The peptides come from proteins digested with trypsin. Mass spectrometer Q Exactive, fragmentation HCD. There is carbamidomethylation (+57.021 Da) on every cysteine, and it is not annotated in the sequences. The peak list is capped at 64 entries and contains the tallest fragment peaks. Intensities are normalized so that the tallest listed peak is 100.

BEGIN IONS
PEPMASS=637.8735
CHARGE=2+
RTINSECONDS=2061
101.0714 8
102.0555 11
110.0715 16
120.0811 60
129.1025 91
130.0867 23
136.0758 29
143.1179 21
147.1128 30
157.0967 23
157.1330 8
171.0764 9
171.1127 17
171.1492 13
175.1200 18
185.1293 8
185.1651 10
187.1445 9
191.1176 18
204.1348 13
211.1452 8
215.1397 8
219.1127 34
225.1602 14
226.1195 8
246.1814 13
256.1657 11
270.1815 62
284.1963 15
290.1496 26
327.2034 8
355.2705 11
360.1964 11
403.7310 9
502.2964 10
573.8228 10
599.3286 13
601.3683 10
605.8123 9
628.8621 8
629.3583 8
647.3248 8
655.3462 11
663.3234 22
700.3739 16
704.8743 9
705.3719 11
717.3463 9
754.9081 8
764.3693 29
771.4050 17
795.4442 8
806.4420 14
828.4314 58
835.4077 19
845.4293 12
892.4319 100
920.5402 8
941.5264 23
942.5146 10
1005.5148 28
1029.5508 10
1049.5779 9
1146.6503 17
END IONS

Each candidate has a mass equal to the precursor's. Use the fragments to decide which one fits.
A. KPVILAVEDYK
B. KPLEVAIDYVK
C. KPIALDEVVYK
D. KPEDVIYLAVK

Final answer: D, KPEDVIYLAVK. How many b and y ions match? 4 for A, 6 for B, 4 for C and 8 for D.

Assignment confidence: secure, 99%
Interpreted peaks: 147.1128 -> y1; 246.1814 -> y2; 920.5402 -> y8; 1049.5779 -> y9; 1146.6503 -> y10; 573.8228 -> y10++; 845.4293 -> b7; 1029.5508 -> b9; 129.1025 -> y1-H2O; 130.0867 -> y1-NH3; 327.2034 -> a3; 628.8621 -> precursor-H2O++; 629.3583 -> precursor-NH3++; 102.0555 -> immonium E; 136.0758 -> immonium Y
Further peaks fit a co-eluting peptide: VGILGATGM(ox)VGQR [z=2] - 157.0967 -> b2; 175.1200 -> y1; 270.1815 -> b3; 360.1964 -> y3; 663.3234 -> y6; 764.3693 -> y7; 835.4077 -> y8; 892.4319 -> y9; 1005.5148 -> y10